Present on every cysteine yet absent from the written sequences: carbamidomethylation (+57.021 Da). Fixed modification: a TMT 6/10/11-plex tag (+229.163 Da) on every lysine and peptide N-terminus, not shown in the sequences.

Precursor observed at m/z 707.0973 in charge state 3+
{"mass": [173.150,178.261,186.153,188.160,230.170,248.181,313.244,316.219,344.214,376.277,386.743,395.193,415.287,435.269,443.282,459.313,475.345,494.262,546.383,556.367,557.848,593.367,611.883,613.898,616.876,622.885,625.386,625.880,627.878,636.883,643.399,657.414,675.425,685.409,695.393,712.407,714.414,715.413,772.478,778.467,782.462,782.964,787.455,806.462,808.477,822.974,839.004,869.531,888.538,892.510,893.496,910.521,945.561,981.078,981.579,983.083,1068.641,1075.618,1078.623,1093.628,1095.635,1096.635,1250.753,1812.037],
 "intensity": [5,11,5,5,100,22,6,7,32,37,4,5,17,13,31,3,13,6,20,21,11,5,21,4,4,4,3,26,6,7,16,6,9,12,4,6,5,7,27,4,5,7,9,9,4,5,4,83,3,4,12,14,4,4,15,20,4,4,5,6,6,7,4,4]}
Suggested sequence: NVLSYSKPPEAVK
Match probability: 0.99
Chemical formula: C89[13C]12H166N19[15N]3O26; Mass error: +2.0 ppm; Explained intensity: 70%; Protein: D-2-hydroxyglutarate dehydrogenase, mitochondrial (D2hgdh, G3H4W2); Precursor neutral mass: 2118.270 Da; Order not shown by the fragments: none
Annotation: 376.28 = y1, 475.35 = y2, 546.38 = y3, 675.43 = y4, 772.48 = y5, 386.74 = y5^2, 869.53 = y6, 435.27 = y6^2, 613.90 = y7^2, 657.41 = y8^2, 782.46 = y10^2, 839.00 = y11^2, 888.54 = y12^2, 344.21 = b1, 443.28 = b2, 556.37 = b3, 643.40 = b4, 806.46 = b5, 893.50 = b6, 1250.75 = b7, 625.88 = b7^2, 787.46 = b10^2, 822.97 = b11^2, 625.39 = b4-H2O, 616.88 = b7-H2O^2, 714.41 = b9-NH3^2, 316.22 = a1, 415.29 = a2, 778.47 = a5, 395.19 = PPEA internal, 494.26 = PPEAV internal, 695.39 = SYSK internal, 230.17 = intact tag, 782.96 = y10^2+i

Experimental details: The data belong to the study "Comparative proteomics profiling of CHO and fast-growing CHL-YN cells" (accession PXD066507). organism=Cricetulus griseus. Experimental condition: tmt channels: CHO-K1-IgG cells, CHL-YN-IgG cells, lung tissue (triplicates); fraction: 24. Digestion: trypsin. MS2 spectra: HCD, acquired on Orbitrap Fusion Lumos.